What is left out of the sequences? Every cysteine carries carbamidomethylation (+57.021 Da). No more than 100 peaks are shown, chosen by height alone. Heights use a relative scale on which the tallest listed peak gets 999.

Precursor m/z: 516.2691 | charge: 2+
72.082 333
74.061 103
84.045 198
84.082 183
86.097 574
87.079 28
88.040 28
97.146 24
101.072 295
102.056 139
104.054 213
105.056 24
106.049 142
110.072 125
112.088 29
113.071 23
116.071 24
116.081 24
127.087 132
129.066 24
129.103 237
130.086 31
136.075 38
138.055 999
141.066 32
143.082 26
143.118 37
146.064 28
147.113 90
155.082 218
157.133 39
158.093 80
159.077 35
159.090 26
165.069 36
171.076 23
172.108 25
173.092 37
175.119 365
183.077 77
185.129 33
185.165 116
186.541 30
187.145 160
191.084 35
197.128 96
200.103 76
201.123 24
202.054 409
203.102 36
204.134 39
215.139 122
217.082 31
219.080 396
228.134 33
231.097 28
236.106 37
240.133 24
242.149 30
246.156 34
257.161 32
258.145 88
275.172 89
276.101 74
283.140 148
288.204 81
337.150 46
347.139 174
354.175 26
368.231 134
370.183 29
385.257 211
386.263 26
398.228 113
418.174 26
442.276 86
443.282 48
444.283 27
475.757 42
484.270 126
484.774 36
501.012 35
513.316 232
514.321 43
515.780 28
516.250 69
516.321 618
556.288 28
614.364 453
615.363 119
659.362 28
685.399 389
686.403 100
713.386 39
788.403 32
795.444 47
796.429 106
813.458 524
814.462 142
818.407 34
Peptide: AM(ox)QATGAPIR (prob. 0.99)
PTMs: oxidation on M2
Chemical formula: C42H74N14O14S
Monoisotopic mass: 1030.5230 Da
Mass error: +0.7 ppm
Matched intensity: 52%
Backbone bonds with an ion: 7 of 9
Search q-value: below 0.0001
From protein: Phenylalanine--tRNA ligase alpha subunit (pheS, A1B4B8)
Residues: 184-193
Taxon: Paracoccus denitrificans
Measured neutral mass: 1030.524 Da
Ions assigned: immonium T (74.061), immonium Q-NH3 (84.045), immonium L/I (86.097), immonium Q (101.072), immonium M (104.054), immonium M isotope (105.056), immonium R-NH3 (112.088), GA internal (129.066), TG-H2O internal (141.066), b2-CH4SO (155.082), y1-NH3 (158.093), TG internal (159.077), QA-CO internal (172.108), AT internal (173.092), y1 (175.119), a2 (191.084), QA internal (200.103), b2 (219.080), y5++ (257.161), M(ox)Q internal (276.101), b3-CH4SO (283.140), y2 (288.204), b3 (347.139), b4-CH4SO (354.175), y3-NH3 (368.231), y3 (385.257), y3 isotope (386.263), y8-H2O++ (398.228), b4 (418.174), precursor-CH4SO++ (484.270), precursor-CH4SO++ isotope (484.774), y5 (513.316), y5 isotope (514.321), y6 (614.364), y6 isotope (615.363), y7 (685.399), y7 isotope (686.403), y8-H2O (795.444), y8-NH3 (796.429), y8 (813.458), y8 isotope (814.462)

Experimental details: Organism of origin: Paracoccus denitrificans PD1222. Cleaved with trypsin. What were the spectra measured on? Q Exactive.